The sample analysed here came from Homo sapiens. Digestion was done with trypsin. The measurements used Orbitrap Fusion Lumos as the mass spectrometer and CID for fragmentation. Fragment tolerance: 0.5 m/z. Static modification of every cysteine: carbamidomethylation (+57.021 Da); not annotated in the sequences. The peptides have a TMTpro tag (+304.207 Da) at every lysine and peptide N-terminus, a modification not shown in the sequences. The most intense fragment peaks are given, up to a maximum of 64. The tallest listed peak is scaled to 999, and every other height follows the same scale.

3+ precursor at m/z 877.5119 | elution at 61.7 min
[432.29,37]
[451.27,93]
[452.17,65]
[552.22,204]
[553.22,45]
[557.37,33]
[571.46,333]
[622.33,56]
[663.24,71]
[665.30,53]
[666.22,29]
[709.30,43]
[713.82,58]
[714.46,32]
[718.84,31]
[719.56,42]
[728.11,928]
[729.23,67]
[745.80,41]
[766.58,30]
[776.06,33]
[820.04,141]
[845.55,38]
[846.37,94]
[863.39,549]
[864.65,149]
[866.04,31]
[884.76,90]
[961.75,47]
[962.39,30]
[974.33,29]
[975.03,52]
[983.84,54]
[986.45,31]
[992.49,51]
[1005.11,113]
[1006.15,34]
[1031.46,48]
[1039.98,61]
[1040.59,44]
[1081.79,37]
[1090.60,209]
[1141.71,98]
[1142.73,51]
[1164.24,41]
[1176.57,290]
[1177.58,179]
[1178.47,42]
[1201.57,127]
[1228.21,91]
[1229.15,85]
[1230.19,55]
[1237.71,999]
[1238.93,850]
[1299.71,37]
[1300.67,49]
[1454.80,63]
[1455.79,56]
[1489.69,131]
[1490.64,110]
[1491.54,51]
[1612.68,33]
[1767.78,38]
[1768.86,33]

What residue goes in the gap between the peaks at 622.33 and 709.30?
It works out to 86.97, which fits serine (S) (residue mass 87.03).

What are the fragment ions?
451.27	y1
552.22	y2
665.30	y3
766.58	y4
863.39	y5
432.29	y5++
992.49	y6
1176.57	y8
1489.69	y11
961.75	y12++
1005.11	y13++
622.33	b3
709.30	b4
1141.71	b5
571.46	b5++
1454.80	b8
728.11	b8++
820.04	b10++
1767.78	b11
884.76	b11++
1039.98	b14++
845.55	y5-H2O
846.37	y5-NH3
718.84	b8-H2O++
1090.60	b15++ or y15++
553.22	y2 iso1
666.22	y3 iso1
1142.73	b5 iso1
1177.58	y8 iso1
1455.79	b8 iso1
1490.64	y11 iso1
1768.86	b11 iso1

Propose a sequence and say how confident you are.
FGLSKPSEPSEPTITK
Probability correct: 99%

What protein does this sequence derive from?
Titin (TTN, Q8WZ42), residues 32127 to 32142.